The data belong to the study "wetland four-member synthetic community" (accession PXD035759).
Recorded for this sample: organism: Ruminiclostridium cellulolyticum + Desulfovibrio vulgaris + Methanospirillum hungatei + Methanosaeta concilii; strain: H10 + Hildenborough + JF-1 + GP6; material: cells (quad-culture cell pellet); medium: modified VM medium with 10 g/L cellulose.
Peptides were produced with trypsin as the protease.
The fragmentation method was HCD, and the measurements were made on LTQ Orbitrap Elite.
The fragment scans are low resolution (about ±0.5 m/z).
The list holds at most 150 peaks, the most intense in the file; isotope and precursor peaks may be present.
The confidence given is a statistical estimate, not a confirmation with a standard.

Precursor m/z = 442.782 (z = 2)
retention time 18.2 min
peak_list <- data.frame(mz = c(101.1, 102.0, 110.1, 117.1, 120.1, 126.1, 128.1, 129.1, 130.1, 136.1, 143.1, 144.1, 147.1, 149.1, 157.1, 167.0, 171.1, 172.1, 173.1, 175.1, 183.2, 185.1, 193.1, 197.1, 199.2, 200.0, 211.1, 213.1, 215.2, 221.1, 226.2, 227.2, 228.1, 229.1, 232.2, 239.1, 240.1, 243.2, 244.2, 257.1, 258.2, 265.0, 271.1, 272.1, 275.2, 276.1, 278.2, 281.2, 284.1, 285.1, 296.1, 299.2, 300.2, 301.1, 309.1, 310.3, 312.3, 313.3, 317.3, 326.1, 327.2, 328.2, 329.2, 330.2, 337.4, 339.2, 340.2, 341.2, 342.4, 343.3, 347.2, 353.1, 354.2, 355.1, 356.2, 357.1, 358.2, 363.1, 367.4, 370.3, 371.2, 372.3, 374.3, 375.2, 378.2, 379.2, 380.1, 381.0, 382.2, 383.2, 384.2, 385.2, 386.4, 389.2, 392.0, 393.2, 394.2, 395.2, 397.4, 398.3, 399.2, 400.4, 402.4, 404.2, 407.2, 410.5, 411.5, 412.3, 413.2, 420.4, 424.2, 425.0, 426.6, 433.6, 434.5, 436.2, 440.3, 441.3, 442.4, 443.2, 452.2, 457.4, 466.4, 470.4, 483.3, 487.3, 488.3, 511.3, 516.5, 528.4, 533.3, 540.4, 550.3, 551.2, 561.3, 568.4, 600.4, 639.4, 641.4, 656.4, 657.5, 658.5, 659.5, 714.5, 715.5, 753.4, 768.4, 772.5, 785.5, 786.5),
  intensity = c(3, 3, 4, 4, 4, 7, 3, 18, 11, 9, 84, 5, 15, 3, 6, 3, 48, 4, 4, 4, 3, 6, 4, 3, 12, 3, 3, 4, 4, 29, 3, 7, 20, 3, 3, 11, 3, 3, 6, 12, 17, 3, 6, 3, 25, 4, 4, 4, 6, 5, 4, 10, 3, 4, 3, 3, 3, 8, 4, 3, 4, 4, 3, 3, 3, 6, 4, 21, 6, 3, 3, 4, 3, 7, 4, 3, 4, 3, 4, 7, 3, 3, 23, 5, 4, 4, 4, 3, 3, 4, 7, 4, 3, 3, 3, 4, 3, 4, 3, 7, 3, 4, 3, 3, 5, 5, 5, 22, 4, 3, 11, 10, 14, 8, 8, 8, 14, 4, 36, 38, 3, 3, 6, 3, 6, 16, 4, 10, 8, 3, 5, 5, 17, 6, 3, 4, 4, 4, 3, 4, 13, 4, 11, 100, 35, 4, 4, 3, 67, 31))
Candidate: VAGGLLVQK
Confidence in the match: very strong
Alternative assignments: none found
Modified residues: none | Chemical formula: C40H73N11O11 | Share of listed intensity explained: 44% | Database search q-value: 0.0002 | Protein's organism: Ruminiclostridium cellulolyticum | Neutral mass: 883.549 Da | Order not shown by the fragments: none
Peak labels: 129.1 [y1-18] | 143.1 [a2] | 147.1 [y1] | 171.1 [b2] | 228.1 [b3] | 257.1 [y2-18 or a4] | 258.2 [y2-17] | 275.2 [y2] | 374.3 [y3] | 375.2 [y3+i] | 398.3 [b5] | 433.6 [prec-18(2+)] | 487.3 [y4] | 488.3 [y4+i] | 511.3 [b6] | 600.4 [y5] | 657.5 [y6] | 658.5 [y6+i] | 714.5 [y7] | 715.5 [y7+i] | 785.5 [y8] | 786.5 [y8+i]